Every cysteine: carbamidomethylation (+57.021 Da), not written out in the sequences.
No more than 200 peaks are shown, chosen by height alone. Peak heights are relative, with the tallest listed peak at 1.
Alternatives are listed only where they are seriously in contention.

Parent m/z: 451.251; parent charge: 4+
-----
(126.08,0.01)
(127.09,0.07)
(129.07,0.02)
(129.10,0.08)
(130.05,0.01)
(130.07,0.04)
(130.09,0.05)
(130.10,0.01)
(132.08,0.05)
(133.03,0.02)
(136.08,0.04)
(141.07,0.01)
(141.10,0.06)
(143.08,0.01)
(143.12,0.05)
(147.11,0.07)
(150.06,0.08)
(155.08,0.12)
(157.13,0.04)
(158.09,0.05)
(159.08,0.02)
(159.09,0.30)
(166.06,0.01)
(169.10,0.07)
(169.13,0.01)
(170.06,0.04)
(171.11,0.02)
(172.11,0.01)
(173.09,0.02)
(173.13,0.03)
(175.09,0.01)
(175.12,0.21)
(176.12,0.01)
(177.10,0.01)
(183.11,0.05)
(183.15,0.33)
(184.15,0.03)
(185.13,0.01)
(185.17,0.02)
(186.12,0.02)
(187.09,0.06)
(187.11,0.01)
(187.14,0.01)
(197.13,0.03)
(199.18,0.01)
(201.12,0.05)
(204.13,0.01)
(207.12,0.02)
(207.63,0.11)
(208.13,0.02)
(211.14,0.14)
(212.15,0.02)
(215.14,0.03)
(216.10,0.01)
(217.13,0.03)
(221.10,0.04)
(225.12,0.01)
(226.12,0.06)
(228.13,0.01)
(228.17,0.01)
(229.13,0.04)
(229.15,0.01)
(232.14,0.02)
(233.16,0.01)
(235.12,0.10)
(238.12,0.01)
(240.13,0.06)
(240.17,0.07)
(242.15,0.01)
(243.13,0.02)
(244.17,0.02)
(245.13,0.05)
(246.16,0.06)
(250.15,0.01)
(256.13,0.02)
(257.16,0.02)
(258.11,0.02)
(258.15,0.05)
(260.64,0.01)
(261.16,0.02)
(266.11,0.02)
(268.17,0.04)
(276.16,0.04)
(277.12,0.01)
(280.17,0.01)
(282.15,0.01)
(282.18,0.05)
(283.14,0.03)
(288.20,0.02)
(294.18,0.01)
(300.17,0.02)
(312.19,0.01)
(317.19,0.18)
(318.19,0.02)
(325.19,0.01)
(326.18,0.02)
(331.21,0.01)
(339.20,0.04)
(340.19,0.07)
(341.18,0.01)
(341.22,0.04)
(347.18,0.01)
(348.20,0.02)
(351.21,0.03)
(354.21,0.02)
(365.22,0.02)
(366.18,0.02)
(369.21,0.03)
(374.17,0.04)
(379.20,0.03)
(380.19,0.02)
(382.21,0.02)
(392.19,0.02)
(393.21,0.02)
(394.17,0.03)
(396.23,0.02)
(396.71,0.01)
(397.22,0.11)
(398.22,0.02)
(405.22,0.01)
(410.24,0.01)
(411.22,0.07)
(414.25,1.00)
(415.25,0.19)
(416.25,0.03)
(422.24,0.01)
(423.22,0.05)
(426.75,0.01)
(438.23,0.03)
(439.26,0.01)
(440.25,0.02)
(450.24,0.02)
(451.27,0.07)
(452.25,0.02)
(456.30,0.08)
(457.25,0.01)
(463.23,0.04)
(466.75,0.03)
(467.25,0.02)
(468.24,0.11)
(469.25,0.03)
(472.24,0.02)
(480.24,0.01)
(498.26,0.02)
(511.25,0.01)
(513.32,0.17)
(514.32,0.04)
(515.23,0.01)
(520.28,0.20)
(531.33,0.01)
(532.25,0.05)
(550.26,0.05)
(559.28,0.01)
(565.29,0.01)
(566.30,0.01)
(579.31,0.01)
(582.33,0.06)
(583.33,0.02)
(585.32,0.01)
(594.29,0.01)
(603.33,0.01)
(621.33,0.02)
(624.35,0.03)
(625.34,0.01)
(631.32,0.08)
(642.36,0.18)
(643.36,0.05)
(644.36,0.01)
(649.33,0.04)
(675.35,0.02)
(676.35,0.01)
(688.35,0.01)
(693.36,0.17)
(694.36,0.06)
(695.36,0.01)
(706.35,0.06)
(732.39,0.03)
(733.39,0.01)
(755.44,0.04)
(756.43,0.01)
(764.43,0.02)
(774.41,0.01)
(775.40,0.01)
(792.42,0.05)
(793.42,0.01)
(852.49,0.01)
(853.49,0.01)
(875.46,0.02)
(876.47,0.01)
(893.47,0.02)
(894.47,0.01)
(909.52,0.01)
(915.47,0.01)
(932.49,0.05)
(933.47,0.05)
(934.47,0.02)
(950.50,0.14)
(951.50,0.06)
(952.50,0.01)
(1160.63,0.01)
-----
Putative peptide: PLAEGPQVTGPIEVPAAR (0.99)
PTMs: none
Calculated monoisotopic mass: 1800.9734 Da
Intensity explained: 63%
Bond coverage: 16 of 17
Taxon: Homo sapiens
Observed mass: 1800.975 Da
Order not shown by the fragments: P1-L2
Interpreted peaks: y1 = 175.12 | y2 = 246.16 | y3 = 317.19 | y4 = 414.25 | y4++ = 207.63 | y5 = 513.32 | y5++ = 257.16 | y6 = 642.36 | y7 = 755.44 | y8 = 852.49 | y8++ = 426.75 | y9 = 909.52 | b2 = 211.14 | b3 = 282.18 | b4 = 411.22 | b5 = 468.24 | b6 = 565.29 | b7 = 693.36 | b8 = 792.42 | b9 = 893.47 | b10 = 950.50 | b12 = 1160.63 | y1-NH3 = 158.09 | y2-NH3 = 229.13 | y3-NH3 = 300.17 | y4-H2O = 396.23 | y4-NH3 = 397.22 | y6-H2O = 624.35 | b4-H2O = 393.21 | b7-H2O = 675.35 | b8-H2O = 774.41 | b8-NH3 = 775.40 | b9-H2O = 875.46 | b10-H2O = 932.49 | b10-NH3 = 933.47 | a2 = 183.15 | a5 = 440.25 | a8 = 764.43 | internal GP-CO = 127.09 | internal TG-H2O = 141.07 | internal PA-CO = 141.10 | internal AA = 143.08 | internal GP = 155.08 | internal LA-CO = 157.13 | internal TG = 159.08 | internal PA = 169.10 | internal VP-CO = 169.13 | internal VT-CO = 173.13 | internal VT-H2O = 183.11 | internal LA = 185.13 | internal VP = 197.13 | internal VT = 201.12 | internal IE-CO = 215.14 | internal IE-H2O = 225.12 | internal PQ = 226.12 | internal QV = 228.13 | internal TGP-H2O = 238.12 | internal PAA = 240.13 | internal IE = 243.13 | internal TGP = 256.13 | internal AEG = 258.11 | internal VTG = 258.15 | internal GPI = 268.17 | internal GPQ = 283.14 | internal PQV = 325.19 | internal VPAA = 339.20 | internal PIE = 340.19 | internal TGPI = 369.21 | internal GPQV = 382.21 | internal PIEV = 439.26 | y1 iso1 = 176.12 | a2 iso1 = 184.15 | y4++ iso1 = 208.13 | b2 iso1 = 212.15 | y3 iso1 = 318.19 | y4-NH3 iso1 = 398.22 | y4 iso1 = 415.25 | y4 iso2 = 416.25 | b5 iso1 = 469.25 | y5 iso1 = 514.32 | y6 iso1 = 643.36 | y6 iso2 = 644.36 | b7 iso1 = 694.36 | b7 iso2 = 695.36 | b8 iso1 = 793.42 | y8 iso1 = 853.49 | b9-H2O iso1 = 876.47 | b9 iso1 = 894.47 | b10-NH3 iso1 = 934.47 | b10 iso1 = 951.50 | b10 iso2 = 952.50

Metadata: The biological source of the sample is Homo sapiens. Proteins were subjected to digestion with trypsin. These are HCD spectra.